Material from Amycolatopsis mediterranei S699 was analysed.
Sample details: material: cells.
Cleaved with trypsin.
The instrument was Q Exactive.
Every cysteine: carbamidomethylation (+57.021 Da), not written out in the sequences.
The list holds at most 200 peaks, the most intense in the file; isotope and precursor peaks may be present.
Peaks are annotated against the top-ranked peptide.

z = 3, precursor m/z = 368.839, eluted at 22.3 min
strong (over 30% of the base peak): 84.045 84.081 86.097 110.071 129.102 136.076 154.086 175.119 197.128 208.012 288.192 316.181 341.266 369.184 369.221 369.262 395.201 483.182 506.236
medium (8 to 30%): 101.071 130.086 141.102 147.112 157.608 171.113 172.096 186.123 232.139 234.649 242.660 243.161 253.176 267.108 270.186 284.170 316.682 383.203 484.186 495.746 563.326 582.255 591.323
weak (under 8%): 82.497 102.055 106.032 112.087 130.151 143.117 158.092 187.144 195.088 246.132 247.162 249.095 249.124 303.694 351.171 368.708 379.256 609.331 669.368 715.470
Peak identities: imm. H = 110.07; b4 = 483.18; y1 = 175.12; y3 = 395.20; imm. E-H2O = 84.05; imm. Y = 136.08; y4-NH3 = 506.24; b2 = 267.11; imm. Q = 101.07; y2 = 232.14; b4 isotope = 484.19; b5 = 582.26; imm. R-NH3 = 112.09; imm. E = 102.06; y1-NH3 = 158.09; b2-H2O = 249.10
Peptide matches:
1) HETDVQYGR (secure)
Molecular formula: C46H69N15O17 | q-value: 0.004 | Protein match: Mycothiol acetyltransferase (mshD, A0A9R0P7L9) | Species: Amycolatopsis mediterranei | Order not fixed by the main ion series: H1-E2, T3-D4